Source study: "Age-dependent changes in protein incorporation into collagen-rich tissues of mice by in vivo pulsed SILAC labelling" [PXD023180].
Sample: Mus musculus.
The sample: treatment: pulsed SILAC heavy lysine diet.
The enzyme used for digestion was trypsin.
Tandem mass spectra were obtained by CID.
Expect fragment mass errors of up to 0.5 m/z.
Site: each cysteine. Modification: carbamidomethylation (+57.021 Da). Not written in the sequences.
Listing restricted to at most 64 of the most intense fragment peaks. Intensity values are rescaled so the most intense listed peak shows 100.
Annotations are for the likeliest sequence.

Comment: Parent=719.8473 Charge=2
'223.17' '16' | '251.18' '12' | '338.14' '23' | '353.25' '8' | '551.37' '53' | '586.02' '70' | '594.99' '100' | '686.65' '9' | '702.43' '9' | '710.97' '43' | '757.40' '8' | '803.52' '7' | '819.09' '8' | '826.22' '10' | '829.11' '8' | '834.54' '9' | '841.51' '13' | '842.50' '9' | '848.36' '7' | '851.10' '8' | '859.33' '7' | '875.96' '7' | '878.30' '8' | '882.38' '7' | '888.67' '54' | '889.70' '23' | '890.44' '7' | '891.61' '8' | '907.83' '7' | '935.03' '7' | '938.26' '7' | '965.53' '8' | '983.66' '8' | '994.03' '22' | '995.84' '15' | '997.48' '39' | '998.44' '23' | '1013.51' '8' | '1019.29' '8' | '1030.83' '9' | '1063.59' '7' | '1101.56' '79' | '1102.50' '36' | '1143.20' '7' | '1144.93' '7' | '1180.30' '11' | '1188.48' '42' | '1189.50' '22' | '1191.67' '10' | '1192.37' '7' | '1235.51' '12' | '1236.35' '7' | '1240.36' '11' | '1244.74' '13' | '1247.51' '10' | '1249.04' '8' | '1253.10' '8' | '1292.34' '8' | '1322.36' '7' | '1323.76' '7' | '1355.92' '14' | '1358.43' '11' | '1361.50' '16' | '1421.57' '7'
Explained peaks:
m/z 353.25: y3 +SIK[+6.0201]
m/z 841.51: y7
m/z 1101.56: y9 +PY
m/z 551.37: y9 2+
m/z 1188.48: y10 +S
m/z 594.99: y10 2+
m/z 251.18: b2 +SY
m/z 338.14: b3 +S
m/z 586.02: y10-H2O 2+
m/z 826.22: b7-H2O
m/z 223.17: a2
m/z 710.97: p-H2O 2+
m/z 842.50: y7 M+1
m/z 1102.50: y9 M+1
m/z 1189.50: y10 M+1
Sequence: SYSPYDMLESIK[+6.0201]
P(correct): 0.40
Observed mass: 1437.680 Da